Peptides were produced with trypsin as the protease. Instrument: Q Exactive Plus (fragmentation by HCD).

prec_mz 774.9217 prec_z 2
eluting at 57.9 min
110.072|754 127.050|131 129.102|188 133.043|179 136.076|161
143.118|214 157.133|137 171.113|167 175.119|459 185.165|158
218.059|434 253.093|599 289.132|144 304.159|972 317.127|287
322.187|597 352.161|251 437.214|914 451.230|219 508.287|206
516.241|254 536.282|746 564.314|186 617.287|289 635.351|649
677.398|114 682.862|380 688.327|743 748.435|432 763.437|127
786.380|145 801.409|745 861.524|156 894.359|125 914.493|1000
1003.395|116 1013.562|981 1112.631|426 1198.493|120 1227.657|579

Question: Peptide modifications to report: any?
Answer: No reportable modification.

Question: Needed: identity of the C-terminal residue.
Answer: R, arginine.

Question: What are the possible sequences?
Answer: AIHDVVLIATPDER [almost certain]

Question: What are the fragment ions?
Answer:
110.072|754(imm. H) 127.050|131(?) 129.102|188(?) 133.043|179(?) 136.076|161(?)
143.118|214(?) 157.133|137(a2) 171.113|167(?) 175.119|459(y1) 185.165|158(?)
218.059|434(?) 253.093|599(internal-HD) 289.132|144(?) 304.159|972(y2) 317.127|287(?)
322.187|597(b3) 352.161|251(internal-HDV) 437.214|914(b4) 451.230|219(internal-HDVV) 508.287|206(a5)
516.241|254(y4) 536.282|746(b5) 564.314|186(?) 617.287|289(y5) 635.351|649(b6)
677.398|114(?) 682.862|380(y12 2+) 688.327|743(y6) 748.435|432(b7) 763.437|127(?)
786.380|145(?) 801.409|745(y7) 861.524|156(b8) 894.359|125(?) 914.493|1000(y8)
1003.395|116(?) 1013.562|981(y9) 1112.631|426(y10) 1198.493|120(?) 1227.657|579(y11)

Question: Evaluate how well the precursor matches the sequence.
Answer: Calculated m/z 774.9227 implies an error of -1.2 ppm.

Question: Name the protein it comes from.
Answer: Alpha-11 giardin (GL50803_0017153, E2RTU4, Giardia intestinalis), residues 93 to 106.